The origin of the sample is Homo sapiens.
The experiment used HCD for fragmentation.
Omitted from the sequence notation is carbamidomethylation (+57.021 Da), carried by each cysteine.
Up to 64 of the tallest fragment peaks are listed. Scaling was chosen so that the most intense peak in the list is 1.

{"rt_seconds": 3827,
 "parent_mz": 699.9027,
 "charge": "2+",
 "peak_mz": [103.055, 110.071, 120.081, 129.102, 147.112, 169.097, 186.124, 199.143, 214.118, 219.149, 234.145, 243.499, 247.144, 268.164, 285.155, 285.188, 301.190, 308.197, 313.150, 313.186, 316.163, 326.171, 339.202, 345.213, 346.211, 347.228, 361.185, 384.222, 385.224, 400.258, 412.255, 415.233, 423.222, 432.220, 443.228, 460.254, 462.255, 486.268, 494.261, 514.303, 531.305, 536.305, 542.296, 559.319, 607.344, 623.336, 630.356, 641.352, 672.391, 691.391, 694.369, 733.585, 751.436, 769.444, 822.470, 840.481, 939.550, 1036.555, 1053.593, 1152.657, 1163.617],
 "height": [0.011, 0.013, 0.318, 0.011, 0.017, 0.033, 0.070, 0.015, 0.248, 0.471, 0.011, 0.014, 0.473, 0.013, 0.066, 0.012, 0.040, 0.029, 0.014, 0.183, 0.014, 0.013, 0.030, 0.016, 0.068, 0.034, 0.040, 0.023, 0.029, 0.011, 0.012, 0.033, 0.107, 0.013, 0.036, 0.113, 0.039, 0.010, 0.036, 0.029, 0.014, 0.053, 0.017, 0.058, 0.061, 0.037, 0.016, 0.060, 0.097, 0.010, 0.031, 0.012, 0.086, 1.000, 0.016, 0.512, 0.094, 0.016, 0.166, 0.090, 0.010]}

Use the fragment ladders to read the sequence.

A neutral mass of 1397.791 Da follows from the precursor at m/z 699.9027 with charge 2+.

y-ion series, C-terminus onward, starting at 19.018 (water plus a proton):
y1 147.112: +128.094 = K
y2 234.145: +87.033 = S
y3 347.228: +113.083 = L/I
y4 462.255: +115.027 = D
y6 672.391: +210.136 = a gap consistent with L/I + P
y7 769.444: +97.053 = P
y8 840.481: +71.037 = A
y9 939.550: +99.069 = V
y10 1053.593: +114.043 = N
y11 1152.657: +99.064 = V
From the final y ion to the full peptide (MH+): 246.14 = a gap consistent with F + V

Stepping through the b ions from the N-terminus, beginning from a proton (1.007):
b2 247.144: +246.137 = a gap consistent with F + V
b3 346.211: +99.067 = V
b4 460.254: +114.043 = N
b5 559.319: +99.065 = V
b6 630.356: +71.037 = A

Combined: <246.137>VNVAP<210.136>DLSK. These steps give only the mass of each gap. L is written for L/I.

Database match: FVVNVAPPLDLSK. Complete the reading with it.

246.137 Da is FV, whose residues add up to 246.137.
210.136 Da is PL, whose residues add up to 210.137.
The peptide's calculated mass is 1397.792 Da.

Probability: 0.99
Annotated peaks: y1 (147.112), y2 (234.145), y3 (347.228), y4 (462.255), y6 (672.391), y7 (769.444), y7++ (385.224), y8 (840.481), y9 (939.550), y10 (1053.593), y11 (1152.657), b2 (247.144), b3 (346.211), b4 (460.254), b5 (559.319), b6 (630.356), y1-H2O (129.102), y7-H2O (751.436), y8-H2O (822.470), y10-NH3 (1036.555), b4-NH3 (443.228), b5-NH3 (542.296), a2 (219.149), parent-NH3++ (691.391), internal AP (169.097), internal VN-CO (186.124), internal VV (199.143), internal VN (214.118), internal VAP (268.164), internal NVA (285.155), internal PPL (308.197), internal VVN (313.186), internal PLD (326.171), internal VNVA (384.222), internal VVNV (412.255), internal PPLD (423.222), internal PPLDL (536.305), internal PPLDLS (623.336), imm F (120.081)